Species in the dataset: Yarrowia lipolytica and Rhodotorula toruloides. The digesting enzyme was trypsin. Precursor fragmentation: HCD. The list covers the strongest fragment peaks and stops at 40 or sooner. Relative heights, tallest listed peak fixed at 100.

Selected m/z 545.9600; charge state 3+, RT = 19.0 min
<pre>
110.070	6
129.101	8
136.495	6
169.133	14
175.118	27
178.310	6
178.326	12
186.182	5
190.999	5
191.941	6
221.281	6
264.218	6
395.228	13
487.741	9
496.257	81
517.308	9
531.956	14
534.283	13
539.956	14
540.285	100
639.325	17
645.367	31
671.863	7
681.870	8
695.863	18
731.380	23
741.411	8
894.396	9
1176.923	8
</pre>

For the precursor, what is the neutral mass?
1634.858 Da, the result of (m/z minus 1.00728) times 3.

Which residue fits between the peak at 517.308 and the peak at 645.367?
The interval measures 128.059 and matches glutamine (Q), residue mass 128.059.

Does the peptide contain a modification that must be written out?
No modification to report.

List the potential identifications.
HRRPLESDQSALAR
P(correct): 99%
Could also be: none in contention

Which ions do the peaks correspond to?
110.070 immonium H | 175.118 y1 | 395.228 b6++ | 487.741 b8-NH3++ | 496.257 b8++ | 517.308 y5 | 539.956 p-H2O+++ | 540.285 p-NH3+++ | 639.325 b11++ | 645.367 y6 | 671.863 y12++ | 695.863 b12++ | 731.380 b13++